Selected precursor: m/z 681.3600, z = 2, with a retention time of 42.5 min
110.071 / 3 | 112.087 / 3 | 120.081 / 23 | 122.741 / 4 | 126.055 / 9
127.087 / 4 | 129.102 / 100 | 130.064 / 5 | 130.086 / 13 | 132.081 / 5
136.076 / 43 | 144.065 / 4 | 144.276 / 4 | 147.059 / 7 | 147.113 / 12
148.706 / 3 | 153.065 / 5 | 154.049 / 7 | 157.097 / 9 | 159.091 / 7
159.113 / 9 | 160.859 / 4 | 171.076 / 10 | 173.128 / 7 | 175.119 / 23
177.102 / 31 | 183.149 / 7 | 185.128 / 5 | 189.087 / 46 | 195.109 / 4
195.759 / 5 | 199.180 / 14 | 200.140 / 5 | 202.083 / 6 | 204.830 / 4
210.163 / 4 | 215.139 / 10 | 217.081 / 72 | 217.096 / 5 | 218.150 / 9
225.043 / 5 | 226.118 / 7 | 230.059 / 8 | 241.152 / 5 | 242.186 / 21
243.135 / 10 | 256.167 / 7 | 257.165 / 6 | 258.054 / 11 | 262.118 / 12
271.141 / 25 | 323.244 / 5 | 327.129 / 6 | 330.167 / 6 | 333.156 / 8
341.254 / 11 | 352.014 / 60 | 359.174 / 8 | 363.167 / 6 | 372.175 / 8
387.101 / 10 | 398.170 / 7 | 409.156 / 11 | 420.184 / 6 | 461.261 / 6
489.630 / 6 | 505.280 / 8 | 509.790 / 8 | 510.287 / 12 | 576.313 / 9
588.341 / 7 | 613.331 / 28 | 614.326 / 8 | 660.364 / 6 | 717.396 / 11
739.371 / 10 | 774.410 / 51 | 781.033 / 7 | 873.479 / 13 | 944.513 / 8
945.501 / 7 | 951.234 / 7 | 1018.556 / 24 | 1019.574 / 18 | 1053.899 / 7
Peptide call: GVNFAVGGATALER
Chance of being right: 99%
Alternatives: -
Modifications: none; Calculated mass: 1360.7099 Da; Mass error: -3.3 ppm; Matched intensity: 26%; Bond coverage: 8 of 13; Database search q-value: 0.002; Measured neutral mass: 1360.705 Da
Assignments:
a2: 129.102
y8: 774.410
b3: 271.141
y1: 175.119
imm F: 120.081
y9: 873.479
y7: 717.396
b2: 157.097
NFA internal: 333.156
y10: 944.513
y6: 660.364
imm R-17: 112.087

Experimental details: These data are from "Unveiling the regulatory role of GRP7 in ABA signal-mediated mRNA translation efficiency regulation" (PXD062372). Sampled organism(s): Arabidopsis thaliana. The study examines how abscisic acid signalling regulates mRNA translation efficiency in Arabidopsis through the RNA-binding proteins GRP7 and GRP8. In this proteomics part, FLAG-tagged ribosomal protein eL18 was immunoprecipitated from transgenic seedlings to identify ribosome-associated proteins, with wild-type Col-0 seedlings as the negative control. Recorded for this sample: material: seedlings, 3 days old; strain: Col-0; genotype: pACTIN2::FLAG-eL18y transgenic; extract: anti-FLAG immunoprecipitate; method: in-gel digest, nanoLC-MS/MS Q Exactive. Protease for the digest: trypsin. The method of fragmentation was HCD.